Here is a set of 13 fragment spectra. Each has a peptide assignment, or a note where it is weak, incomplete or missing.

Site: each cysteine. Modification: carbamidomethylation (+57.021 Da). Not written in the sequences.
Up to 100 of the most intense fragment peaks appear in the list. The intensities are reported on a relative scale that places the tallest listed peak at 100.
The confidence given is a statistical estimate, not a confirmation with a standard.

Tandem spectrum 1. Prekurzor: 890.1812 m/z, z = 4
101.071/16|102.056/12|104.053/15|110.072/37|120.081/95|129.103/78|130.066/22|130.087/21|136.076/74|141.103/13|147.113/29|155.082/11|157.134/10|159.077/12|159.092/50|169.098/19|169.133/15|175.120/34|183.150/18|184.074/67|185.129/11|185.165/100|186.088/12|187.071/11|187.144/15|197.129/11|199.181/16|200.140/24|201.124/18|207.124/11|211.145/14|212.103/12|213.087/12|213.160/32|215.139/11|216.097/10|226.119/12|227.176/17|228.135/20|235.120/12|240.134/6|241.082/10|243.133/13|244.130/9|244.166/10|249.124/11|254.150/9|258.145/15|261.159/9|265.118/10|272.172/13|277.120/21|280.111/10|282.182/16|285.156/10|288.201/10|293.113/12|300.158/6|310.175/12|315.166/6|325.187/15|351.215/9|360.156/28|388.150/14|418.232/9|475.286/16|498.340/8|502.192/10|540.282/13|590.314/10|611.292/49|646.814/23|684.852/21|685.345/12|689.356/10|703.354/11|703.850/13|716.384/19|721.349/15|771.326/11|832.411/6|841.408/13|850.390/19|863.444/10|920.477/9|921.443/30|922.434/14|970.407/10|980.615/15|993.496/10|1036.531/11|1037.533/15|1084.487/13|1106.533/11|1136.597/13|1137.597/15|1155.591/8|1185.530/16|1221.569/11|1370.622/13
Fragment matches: {"imm(Q)": 101.071, "imm(E)": 102.056, "imm(M)": 104.053, "imm(F)": 120.081, "y1-H2O": 129.103, "y2-NH3++": 130.066, "y1-NH3": 130.087, "imm(Y)": 136.076, "y1": 147.113, "imm(W)": 159.092, "a2": 185.165, "b2": 213.160, "y2-H2O": 258.145, "b5++": 282.182, "int(DKA)": 315.166, "int(PPR)": 351.215, "y4": 475.286, "y5": 590.314, "y6-H2O": 703.354, "y6": 721.349, "y7": 850.390, "y8": 921.443, "y9": 1084.487, "y10": 1185.530, "y12": 1370.622}
Leading candidate: IVPPRGPPNFGWDAIFEYEGQTYAEMDKAEK with an M+2 precursor (85%); else IVPPRGPPN(+0.98)FGWDAIFEYEGQTYAEMDKAEK with an M+1 precursor (5%)
The extra dalton could be deamidation or an isotope peak.

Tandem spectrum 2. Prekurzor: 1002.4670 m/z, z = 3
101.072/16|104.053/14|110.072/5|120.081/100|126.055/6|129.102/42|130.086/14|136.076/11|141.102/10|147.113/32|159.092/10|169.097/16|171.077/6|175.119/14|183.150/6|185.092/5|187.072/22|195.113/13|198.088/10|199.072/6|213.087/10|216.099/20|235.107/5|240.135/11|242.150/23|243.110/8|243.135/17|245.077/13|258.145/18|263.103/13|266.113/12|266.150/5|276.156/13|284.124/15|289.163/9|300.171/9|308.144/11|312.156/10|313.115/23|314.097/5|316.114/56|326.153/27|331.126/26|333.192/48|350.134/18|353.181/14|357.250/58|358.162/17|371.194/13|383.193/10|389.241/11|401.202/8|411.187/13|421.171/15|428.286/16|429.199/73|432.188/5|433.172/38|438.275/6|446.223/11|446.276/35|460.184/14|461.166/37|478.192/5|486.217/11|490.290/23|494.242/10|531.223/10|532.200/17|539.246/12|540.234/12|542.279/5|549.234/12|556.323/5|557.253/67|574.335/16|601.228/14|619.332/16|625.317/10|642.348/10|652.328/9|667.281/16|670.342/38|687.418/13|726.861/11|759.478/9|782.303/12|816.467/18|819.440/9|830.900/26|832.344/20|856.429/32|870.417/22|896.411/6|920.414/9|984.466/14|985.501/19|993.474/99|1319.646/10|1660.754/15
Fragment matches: {"a1": 101.072, "imm(M)": 104.053, "imm(F)": 120.081, "y1-H2O": 129.102, "y1-NH3": 130.086, "y1": 147.113, "b2-H2O": 198.088, "b2-NH3": 199.072, "b2": 216.099, "y2-H2O": 258.145, "int(PAP)": 266.150, "y2": 276.156, "int(DPA)": 284.124, "int(VDP)": 312.156, "b3-H2O": 313.115, "b3-NH3": 314.097, "int(PPM)": 326.153, "b3": 331.126, "int(SDF)": 350.134, "int(VDPA)": 383.193, "y3": 389.241, "int(SDFA)": 421.171, "b4-H2O": 460.184, "b4-NH3": 461.166, "b4": 478.192, "y4": 490.290, "int(PAPPM)": 494.242, "b5-H2O": 531.223, "b5-NH3": 532.200, "b5": 549.234, "y5": 619.332, "int(PPMPED)": 667.281, "y7": 819.440, "y14++": 830.900, "b8-H2O": 832.344, "y15++": 896.411, "y17-H2O++": 984.466, "y17++": 993.474}
Leading candidate: QSDFASVDPAPPMPEDDEKQTVETLEK with an M+2 precursor (99%)

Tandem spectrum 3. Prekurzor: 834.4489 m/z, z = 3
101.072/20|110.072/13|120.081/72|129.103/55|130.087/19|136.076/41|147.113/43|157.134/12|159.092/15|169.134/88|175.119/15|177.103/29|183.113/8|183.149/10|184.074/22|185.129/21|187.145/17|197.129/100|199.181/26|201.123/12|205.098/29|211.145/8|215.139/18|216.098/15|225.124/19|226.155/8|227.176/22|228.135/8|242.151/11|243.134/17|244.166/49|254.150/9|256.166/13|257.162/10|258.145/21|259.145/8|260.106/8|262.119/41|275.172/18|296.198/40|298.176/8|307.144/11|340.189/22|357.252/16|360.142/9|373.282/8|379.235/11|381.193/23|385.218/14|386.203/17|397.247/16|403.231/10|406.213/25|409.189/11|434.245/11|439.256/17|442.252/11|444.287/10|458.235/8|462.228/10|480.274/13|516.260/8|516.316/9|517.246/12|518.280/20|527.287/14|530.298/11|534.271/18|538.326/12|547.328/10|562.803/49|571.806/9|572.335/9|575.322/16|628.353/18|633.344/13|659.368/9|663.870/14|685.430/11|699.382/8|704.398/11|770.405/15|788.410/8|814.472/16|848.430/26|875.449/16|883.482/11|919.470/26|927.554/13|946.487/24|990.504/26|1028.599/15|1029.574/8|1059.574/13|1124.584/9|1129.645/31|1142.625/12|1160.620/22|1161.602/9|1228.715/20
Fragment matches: {"imm(Q)": 101.072, "y1-H2O": 129.103, "y1-NH3": 130.087, "y1": 147.113, "a2": 199.181, "b2": 227.176, "y2-H2O": 257.162, "y2-NH3": 258.145, "y2": 275.172, "y3": 406.213, "y4-H2O": 516.260, "y4-NH3": 517.246, "y4": 534.271, "y5": 633.344, "b7": 770.405, "y7": 848.430, "b8": 883.482, "y8": 919.470, "y9": 990.504}
Leading candidate: LIAQNTELSTALAALAASQVQMQK with an M+1 precursor (99%)

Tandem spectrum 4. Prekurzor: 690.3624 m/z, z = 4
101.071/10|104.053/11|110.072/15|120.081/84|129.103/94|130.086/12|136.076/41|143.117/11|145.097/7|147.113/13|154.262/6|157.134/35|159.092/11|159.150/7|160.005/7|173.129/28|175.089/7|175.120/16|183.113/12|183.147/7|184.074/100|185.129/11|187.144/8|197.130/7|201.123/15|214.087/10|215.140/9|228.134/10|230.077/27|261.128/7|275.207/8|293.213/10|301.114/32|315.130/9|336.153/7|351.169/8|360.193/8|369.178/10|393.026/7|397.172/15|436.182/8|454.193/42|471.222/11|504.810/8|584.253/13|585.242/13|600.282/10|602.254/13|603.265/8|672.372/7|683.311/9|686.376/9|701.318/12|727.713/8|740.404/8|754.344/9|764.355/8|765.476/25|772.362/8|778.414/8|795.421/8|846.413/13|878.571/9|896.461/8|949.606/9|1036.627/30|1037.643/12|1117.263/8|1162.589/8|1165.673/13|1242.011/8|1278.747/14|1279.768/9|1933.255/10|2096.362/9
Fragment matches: {"a1": 101.071, "imm(M)": 104.053, "imm(F)": 120.081, "y1-H2O": 129.103, "y1-NH3": 130.086, "imm(Y)": 136.076, "y1": 147.113, "y2": 275.207, "int(NDA)": 301.114, "b3": 315.130, "b4-NH3": 397.172, "b5-NH3": 454.193, "b5": 471.222, "b6-H2O": 584.253, "b6-NH3": 585.242, "b6": 602.254, "b7-H2O": 683.311, "y18+++": 686.376, "b7": 701.318, "b8-H2O": 754.344, "y6": 765.476, "b8": 772.362, "y13-NH3++": 778.414, "y7": 878.571, "y8": 949.606, "y9": 1036.627, "y10": 1165.673, "y11": 1278.747}
Leading candidate: QEGVGMVAINDAFM(+15.99)LESAIYTLLKK with an M+1 precursor (95%)

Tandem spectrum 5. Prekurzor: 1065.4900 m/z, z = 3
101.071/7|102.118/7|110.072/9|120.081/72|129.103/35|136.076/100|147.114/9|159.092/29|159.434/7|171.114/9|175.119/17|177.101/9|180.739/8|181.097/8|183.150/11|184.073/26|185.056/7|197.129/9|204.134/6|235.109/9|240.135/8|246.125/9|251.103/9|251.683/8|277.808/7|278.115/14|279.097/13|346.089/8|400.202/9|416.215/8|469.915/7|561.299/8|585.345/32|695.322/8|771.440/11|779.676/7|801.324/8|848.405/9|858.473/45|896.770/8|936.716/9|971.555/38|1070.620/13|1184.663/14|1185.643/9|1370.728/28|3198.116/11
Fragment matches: {"imm(Q)": 101.071, "imm(F)": 120.081, "imm(Y)": 136.076, "imm(W)": 159.092, "y1": 175.119, "a2": 251.103, "b2": 279.097, "y5": 585.345, "y7": 771.440, "y8": 858.473, "y9": 971.555, "y10": 1070.620, "y11": 1184.663, "y12": 1370.728}
Leading candidate: YDDDFGGYVQDFTSN(+0.98)VWNVLSSVGPQKR (55%); else YDDDFGGYVQDFTSNVWNVLSSVGPQKR with an M+1 precursor (20%); else YDDDFGGYVQ(+0.98)DFTSNVWNVLSSVGPQKR (15%)
The extra dalton could be deamidation or an isotope peak.

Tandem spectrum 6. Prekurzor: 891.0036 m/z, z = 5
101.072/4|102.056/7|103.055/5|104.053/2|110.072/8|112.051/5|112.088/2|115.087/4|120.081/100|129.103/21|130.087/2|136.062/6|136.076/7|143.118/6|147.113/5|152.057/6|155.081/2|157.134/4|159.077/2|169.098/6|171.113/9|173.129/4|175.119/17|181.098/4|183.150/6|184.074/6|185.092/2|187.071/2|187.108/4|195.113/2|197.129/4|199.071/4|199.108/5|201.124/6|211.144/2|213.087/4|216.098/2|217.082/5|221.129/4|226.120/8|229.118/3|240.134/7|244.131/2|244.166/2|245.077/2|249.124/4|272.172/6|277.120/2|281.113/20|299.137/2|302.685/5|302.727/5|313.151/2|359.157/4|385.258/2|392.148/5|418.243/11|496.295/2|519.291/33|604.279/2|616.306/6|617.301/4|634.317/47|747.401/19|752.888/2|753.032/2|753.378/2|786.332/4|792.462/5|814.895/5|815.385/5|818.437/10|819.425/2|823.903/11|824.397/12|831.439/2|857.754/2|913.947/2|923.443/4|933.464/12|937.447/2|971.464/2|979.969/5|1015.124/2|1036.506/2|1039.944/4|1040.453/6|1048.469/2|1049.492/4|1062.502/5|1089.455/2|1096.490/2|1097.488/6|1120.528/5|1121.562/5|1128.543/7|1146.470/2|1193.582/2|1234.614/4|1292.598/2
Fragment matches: {"imm(Q)": 101.072, "imm(E)": 102.056, "imm(H)": 110.072, "imm(R-NH3)": 112.088, "imm(F)": 120.081, "int(AS)": 159.077, "int(PA)": 169.098, "int(PT-CO)": 171.113, "int(SL-CO)": 173.129, "y1": 175.119, "int(PT-H2O)": 181.098, "int(PD-CO)": 185.092, "int(DA)": 187.071, "int(SV)": 187.108, "int(DT-H2O)": 199.071, "int(PT)": 199.108, "int(SL)": 201.124, "int(PD)": 213.087, "int(SQ)": 216.098, "int(DT)": 217.082, "int(TF-CO)": 221.129, "b2-H2O": 226.120, "int(ID)": 229.118, "b2": 244.131, "int(ED)": 245.077, "int(TF)": 249.124, "int(FE)": 277.120, "int(SQP)": 313.151, "b3": 359.157, "int(FED)": 392.148, "y4": 418.243, "y5": 519.291, "b10++": 604.279, "y6-H2O": 616.306, "y6": 634.317, "y7": 747.401, "b7": 786.332, "b15-H2O++": 814.895, "b15-NH3++": 815.385, "y8": 818.437, "b15++": 823.903, "b17-H2O++": 913.947, "y9": 933.464, "b18-NH3++": 971.464, "b18++": 979.969, "b19++": 1036.506, "y19-NH3++": 1040.453, "y10": 1062.502, "y20-H2O++": 1097.488, "b21-H3PO4++": 1128.543, "y12-H2O": 1292.598}
Leading candidate: DKDSQPDHQRPASLAPTNLS(+79.97)DPDDKDTDTFEDAIDTGSVR with an M+1 precursor (30%); else DKDSQPDHQRPASLAPTNLSDPDDKDTDT(+79.97)FEDAIDTGSVR with an M+1 precursor (25%); else DKDSQPDHQRPASLAPTNLSDPDDKDT(+79.97)DTFEDAIDTGSVR with an M+1 precursor (15%); else DKDSQPDHQRPAS(+79.97)LAPTNLSDPDDKDTDTFEDAIDTGSVR with an M+1 precursor (15%); else anything else (15%)
The site of the modification is ambiguous.

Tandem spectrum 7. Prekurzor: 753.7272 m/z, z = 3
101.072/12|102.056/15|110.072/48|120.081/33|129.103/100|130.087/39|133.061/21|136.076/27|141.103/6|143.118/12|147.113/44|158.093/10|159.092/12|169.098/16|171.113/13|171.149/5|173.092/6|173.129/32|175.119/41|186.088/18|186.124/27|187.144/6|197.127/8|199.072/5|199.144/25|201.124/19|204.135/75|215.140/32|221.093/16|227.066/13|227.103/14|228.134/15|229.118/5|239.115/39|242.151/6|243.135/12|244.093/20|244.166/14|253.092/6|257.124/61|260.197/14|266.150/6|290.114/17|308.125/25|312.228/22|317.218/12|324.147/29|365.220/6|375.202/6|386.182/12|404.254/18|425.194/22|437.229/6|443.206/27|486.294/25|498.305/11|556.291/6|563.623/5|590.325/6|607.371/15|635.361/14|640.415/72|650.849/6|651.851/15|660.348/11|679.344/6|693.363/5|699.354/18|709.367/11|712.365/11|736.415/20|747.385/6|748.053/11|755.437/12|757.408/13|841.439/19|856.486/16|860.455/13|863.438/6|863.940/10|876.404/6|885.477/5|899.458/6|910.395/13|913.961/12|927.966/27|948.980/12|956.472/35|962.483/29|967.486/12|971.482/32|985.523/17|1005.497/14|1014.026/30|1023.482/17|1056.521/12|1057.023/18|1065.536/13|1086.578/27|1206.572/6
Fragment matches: {"a1": 102.056, "y1-H2O": 129.103, "y1-NH3": 130.087, "y1": 147.113, "y2-H2O": 186.124, "y2": 204.135, "a2": 215.140, "b2": 243.135, "y3": 317.218, "y4": 404.254, "y13++": 651.851, "b12++": 699.354, "y14++": 709.367, "precursor-H2O+++": 747.385, "b7": 841.439, "b16++": 863.438, "b16++ iso1": 863.940, "b17++": 927.966, "b8": 956.472, "b18-H2O++": 962.483, "b18++": 971.482, "b20++": 1056.521, "b20++ iso1": 1057.023}
Leading candidate: EILVDRDDGIRDGVTAESLGK with an M+1 precursor (90%)

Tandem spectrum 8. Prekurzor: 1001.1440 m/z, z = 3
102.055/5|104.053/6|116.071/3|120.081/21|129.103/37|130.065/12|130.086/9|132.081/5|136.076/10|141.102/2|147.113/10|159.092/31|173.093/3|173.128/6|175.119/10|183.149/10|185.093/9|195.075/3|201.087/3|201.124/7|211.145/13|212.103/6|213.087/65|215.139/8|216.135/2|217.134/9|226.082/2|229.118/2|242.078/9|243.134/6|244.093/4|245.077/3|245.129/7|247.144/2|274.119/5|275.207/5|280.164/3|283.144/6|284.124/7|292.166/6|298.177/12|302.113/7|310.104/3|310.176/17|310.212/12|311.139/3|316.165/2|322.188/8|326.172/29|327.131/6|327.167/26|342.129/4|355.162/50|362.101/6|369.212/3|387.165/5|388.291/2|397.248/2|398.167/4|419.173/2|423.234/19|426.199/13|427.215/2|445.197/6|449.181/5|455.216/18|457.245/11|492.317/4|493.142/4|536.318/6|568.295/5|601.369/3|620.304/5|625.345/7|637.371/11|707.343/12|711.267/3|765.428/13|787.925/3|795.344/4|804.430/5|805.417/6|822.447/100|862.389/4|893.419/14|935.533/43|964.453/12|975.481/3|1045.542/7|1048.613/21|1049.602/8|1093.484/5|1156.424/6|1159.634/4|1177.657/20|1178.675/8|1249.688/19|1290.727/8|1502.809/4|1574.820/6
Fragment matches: {"imm(E)": 102.055, "imm(M)": 104.053, "imm(F)": 120.081, "imm(W)": 159.092, "y1": 175.119, "b2": 216.135, "y5-H2O++": 310.176, "y2": 322.188, "int(PDI)": 326.172, "int(NPD)": 327.131, "int(MDD)": 362.101, "y3": 423.234, "int(DWF)": 449.181, "int(PDIE)": 455.216, "int(MMDD)": 493.142, "y4": 536.318, "int(PDIEL)": 568.295, "y5": 637.371, "y6": 765.428, "b6": 795.344, "y7-H2O": 804.430, "y7-NH3": 805.417, "y7": 822.447, "y8": 935.533, "y9": 1048.613, "b9": 1156.424, "y10-H2O": 1159.634, "y10": 1177.657, "y11": 1290.727, "y13": 1502.809}
Leading candidate: SKDWFMMDDVENPDIELLGQTLTFR with an M+1 precursor (90%); else SKDWFMMDDVEN(+0.98)PDIELLGQTLTFR (10%)
The extra dalton could be deamidation or an isotope peak.

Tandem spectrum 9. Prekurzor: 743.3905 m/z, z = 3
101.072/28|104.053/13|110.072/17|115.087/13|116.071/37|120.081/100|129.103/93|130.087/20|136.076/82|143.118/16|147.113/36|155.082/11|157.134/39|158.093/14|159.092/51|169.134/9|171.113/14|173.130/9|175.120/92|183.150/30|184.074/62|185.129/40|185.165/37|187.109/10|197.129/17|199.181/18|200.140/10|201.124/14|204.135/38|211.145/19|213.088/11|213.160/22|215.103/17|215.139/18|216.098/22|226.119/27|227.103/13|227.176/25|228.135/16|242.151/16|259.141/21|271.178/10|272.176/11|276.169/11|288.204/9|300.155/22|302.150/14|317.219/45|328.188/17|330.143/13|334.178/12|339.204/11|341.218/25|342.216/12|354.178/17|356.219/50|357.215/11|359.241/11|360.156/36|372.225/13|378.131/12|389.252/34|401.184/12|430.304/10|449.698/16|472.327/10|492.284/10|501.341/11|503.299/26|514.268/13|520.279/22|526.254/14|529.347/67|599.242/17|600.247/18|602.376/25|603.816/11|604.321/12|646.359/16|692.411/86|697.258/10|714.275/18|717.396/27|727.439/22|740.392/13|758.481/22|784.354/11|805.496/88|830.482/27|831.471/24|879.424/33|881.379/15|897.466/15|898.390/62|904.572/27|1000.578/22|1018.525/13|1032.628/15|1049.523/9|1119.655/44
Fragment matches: {"imm(Q)": 101.072, "imm(Y)": 136.076, "a2": 157.134, "y1-NH3": 158.093, "y1": 175.120, "b2": 185.129, "int(GLA)": 242.151, "y2-NH3": 271.178, "y2": 288.204, "b3": 300.155, "int(LYG)": 334.178, "int(QVL)": 341.218, "y3-NH3": 342.216, "y3": 359.241, "y4": 472.327, "b5": 526.254, "y5": 529.347, "int(PEGSNN)": 599.242, "int(PEGSNN) iso1": 600.247, "y6": 692.411, "b8": 784.354, "y7": 805.496, "b9-NH3": 881.379, "b9": 898.390, "y8": 904.572, "y9": 1032.628, "y10": 1119.655}
Leading candidate: LADPEGSNNPLSQVLYGLALR with an M+1 precursor (90%); else LADPEGSNN(+0.98)PLSQVLYGLALR (5%)
The extra dalton could be deamidation or an isotope peak.

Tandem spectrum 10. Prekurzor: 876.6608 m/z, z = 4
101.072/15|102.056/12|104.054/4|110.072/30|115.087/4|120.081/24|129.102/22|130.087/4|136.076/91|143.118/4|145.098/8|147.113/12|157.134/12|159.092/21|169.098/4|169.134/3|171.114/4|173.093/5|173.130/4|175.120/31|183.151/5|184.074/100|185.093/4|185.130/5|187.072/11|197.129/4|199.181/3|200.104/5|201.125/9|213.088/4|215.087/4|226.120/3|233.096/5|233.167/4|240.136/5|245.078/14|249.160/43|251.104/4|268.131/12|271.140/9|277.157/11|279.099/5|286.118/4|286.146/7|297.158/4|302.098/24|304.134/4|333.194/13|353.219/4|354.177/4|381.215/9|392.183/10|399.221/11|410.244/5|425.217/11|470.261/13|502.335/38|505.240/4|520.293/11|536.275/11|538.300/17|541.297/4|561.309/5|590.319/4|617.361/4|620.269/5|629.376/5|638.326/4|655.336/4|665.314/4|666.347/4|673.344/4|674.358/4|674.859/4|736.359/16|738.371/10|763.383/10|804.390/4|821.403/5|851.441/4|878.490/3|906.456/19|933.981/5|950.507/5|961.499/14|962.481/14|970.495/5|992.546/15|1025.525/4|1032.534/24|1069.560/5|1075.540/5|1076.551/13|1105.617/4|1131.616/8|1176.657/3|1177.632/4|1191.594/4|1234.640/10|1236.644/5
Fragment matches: {"imm(E)": 102.056, "imm(H)": 110.072, "y1-H2O": 129.102, "y1-NH3": 130.087, "imm(Y)": 136.076, "y1": 147.113, "imm(W)": 159.092, "a2": 249.160, "b2": 277.157, "int(DEG)": 302.098, "y2": 333.194, "b3": 392.183, "y4": 561.309, "y8": 961.499, "y9": 1032.534, "y19++": 1069.560, "y10": 1131.616, "y21++": 1191.594}
Leading candidate: LYDEGVGEEEDEEKLDEALAHVAGELTDLWK with an M+1 precursor (90%)

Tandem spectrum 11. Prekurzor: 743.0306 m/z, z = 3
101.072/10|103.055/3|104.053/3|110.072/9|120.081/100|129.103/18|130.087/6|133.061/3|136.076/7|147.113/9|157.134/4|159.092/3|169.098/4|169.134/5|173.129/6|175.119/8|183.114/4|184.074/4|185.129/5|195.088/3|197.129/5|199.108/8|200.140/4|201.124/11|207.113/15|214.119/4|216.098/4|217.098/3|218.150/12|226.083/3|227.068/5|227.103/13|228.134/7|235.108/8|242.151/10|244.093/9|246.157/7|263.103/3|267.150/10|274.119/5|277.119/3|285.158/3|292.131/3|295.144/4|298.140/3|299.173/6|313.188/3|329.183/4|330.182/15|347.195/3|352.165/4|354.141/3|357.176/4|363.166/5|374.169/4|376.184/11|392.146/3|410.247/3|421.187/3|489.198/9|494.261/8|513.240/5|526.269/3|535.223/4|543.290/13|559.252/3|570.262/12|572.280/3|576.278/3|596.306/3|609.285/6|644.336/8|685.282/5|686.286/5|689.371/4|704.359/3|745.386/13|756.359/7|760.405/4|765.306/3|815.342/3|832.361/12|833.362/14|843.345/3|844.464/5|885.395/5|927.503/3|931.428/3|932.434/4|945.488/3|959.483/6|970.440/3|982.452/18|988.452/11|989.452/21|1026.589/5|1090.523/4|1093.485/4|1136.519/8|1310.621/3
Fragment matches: {"imm(Q)": 101.072, "imm(F)": 120.081, "y1-H2O": 129.103, "y1-NH3": 130.087, "y1": 147.113, "y2-H2O": 200.140, "y2-NH3": 201.124, "a2": 207.113, "int(SGA)": 216.098, "b2-H2O": 217.098, "y2": 218.150, "int(GAV)": 228.134, "b2": 235.108, "b3-H2O": 274.119, "int(AVN)": 285.158, "b3": 292.131, "int(NLA)": 299.173, "int(ALQ)": 313.188, "y3-H2O": 329.183, "y3": 347.195, "int(LQD)": 357.176, "b4": 363.166, "int(PEF)": 374.169, "int(EFD)": 392.146, "int(PEFD)": 489.198, "y4": 494.261, "b6-NH3": 559.252, "b6": 576.278, "y5": 609.285, "b7": 689.371, "y6": 756.359, "b8": 760.405, "int(PEFDFE)": 765.306, "y7": 885.395, "y8": 982.452, "y9-NH3": 1093.485}
Leading candidate: FSGAVNLALQDQPEFDFEAK with an M+1 precursor (98%)

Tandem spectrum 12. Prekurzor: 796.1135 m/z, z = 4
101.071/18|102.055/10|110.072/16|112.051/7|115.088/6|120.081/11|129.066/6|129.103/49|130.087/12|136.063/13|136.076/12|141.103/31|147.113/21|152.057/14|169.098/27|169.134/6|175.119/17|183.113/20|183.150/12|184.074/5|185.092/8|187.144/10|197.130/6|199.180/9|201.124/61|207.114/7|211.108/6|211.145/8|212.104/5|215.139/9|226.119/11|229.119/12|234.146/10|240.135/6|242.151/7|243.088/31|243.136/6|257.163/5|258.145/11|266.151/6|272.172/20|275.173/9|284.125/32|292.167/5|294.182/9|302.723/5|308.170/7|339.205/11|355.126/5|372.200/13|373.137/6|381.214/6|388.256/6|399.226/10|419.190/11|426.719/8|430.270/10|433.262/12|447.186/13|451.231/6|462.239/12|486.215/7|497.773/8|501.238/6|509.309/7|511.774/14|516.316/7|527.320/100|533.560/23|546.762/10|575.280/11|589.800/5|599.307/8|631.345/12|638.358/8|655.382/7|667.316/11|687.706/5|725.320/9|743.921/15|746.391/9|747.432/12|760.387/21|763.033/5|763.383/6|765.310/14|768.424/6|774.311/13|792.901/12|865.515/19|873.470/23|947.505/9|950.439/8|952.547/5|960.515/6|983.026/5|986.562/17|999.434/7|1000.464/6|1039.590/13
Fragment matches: {"imm(Q)": 101.071, "imm(E)": 102.055, "y1-H2O": 129.103, "y1-NH3": 130.087, "y1": 147.113, "y2-H2O": 257.163, "y2-NH3": 258.145, "y2": 275.173, "b3": 372.200, "y3": 388.256, "y4": 516.316, "y5": 631.345, "b6-H3PO4": 667.316, "y6": 760.387, "y14++": 768.424, "b13-H3PO4++": 774.311, "y7": 873.470, "y8": 986.562, "b18-H3PO4++": 999.434}
Leading candidate: SQRPES(+79.97)PDREESS(+79.97)PPAQGVIIEDQLQK with an M+1 precursor (65%); else SQRPES(+79.97)PDREES(+79.97)SPPAQGVIIEDQLQK with an M+1 precursor (15%); else SQRPESPDREES(+79.97)S(+79.97)PPAQGVIIEDQLQK with an M+1 precursor (10%)
The site of the modification is ambiguous.

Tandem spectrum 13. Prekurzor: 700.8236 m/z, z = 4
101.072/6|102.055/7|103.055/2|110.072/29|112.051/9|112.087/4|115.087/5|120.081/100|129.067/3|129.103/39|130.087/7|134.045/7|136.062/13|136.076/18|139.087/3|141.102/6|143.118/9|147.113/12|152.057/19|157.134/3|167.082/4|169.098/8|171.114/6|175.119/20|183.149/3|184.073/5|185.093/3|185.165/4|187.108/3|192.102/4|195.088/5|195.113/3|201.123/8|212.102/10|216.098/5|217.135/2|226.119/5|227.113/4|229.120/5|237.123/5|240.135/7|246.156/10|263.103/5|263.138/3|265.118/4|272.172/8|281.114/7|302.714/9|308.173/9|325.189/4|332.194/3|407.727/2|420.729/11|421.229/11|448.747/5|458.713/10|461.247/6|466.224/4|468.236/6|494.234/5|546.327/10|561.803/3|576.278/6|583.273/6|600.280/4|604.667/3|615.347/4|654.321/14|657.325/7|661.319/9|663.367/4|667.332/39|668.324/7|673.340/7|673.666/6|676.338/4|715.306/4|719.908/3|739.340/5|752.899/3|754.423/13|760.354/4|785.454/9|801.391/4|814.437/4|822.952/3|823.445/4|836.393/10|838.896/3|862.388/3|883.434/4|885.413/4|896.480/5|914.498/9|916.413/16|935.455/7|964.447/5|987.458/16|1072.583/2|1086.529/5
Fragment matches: {"imm(Q)": 101.072, "imm(H)": 110.072, "imm(R-NH3)": 112.087, "imm(Y)": 136.076, "y1": 175.119, "b2": 195.088, "y4-NH3++": 216.098, "y2": 246.156, "y6": 576.278, "y7": 739.340, "y8": 836.393, "y10": 964.447}
Leading candidate: GHSKSMSTSSIPNIS(+79.97)QLGAPYGASDAR with an M+1 precursor (10%); else GHSKSMSTSS(+79.97)IPNISQLGAPYGASDAR with an M+1 precursor (10%); else GHSKS(+79.97)MSTSSIPNISQLGAPYGASDAR with an M+1 precursor (5%); else GHS(+79.97)KSMSTSSIPNISQLGAPYGASDAR with an M+1 precursor (5%); else anything else (70%)
The site of the modification is ambiguous.

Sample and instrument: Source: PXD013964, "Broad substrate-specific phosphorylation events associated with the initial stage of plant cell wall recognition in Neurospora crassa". Species: Neurospora crassa. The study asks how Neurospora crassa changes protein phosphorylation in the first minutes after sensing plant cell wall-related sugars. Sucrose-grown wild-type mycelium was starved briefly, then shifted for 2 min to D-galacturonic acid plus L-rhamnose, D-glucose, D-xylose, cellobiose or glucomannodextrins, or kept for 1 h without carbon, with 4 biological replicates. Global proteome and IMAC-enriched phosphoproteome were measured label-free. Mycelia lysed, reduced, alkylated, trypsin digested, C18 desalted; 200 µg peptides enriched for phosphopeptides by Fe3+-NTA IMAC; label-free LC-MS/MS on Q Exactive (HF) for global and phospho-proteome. Protease: trypsin.